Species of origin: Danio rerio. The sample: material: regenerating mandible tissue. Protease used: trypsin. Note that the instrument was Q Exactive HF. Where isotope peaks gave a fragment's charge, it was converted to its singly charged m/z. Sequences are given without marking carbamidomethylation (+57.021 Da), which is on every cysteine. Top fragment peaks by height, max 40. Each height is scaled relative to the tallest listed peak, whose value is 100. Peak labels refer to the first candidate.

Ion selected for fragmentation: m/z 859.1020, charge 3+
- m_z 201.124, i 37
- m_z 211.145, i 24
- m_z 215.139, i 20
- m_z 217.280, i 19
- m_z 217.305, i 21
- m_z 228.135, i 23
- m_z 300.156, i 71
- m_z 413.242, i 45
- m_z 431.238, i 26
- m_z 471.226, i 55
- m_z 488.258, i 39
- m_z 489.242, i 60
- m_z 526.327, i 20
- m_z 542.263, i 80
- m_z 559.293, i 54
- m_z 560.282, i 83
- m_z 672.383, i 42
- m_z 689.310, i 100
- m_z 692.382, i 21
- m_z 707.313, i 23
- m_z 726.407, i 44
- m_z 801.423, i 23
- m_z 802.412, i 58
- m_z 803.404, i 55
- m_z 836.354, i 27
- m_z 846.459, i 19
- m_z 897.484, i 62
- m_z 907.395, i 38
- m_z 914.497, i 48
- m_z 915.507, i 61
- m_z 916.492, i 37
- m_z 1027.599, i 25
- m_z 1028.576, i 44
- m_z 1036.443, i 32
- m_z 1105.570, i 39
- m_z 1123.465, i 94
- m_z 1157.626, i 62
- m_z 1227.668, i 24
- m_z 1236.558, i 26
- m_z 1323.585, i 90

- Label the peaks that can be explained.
  y3 +QQR = 431.238, y4 +E = 560.282, y5 +M(+15.99) = 707.313, y6 +E = 836.354, y7 +A = 907.395, y8 +E = 1036.443, y9 +S = 1123.465, y10 +L = 1236.558, y11 +S = 1323.585, b3 +AVE = 300.156, b4 +L = 413.242, b5 +L = 526.327, b7 +AE = 726.407, y4-H2O = 542.263, y5-H2O = 689.310, SL internal = 201.124, VQ internal = 228.135

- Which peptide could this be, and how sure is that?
  AVELLAEVVQSLSLSEAEM(+15.99)EQQR (99%)

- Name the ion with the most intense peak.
  m/z 689.310 corresponds to y5-H2O, i.e. the last 5 residues (MEQQR), charge 1+ after loss of water.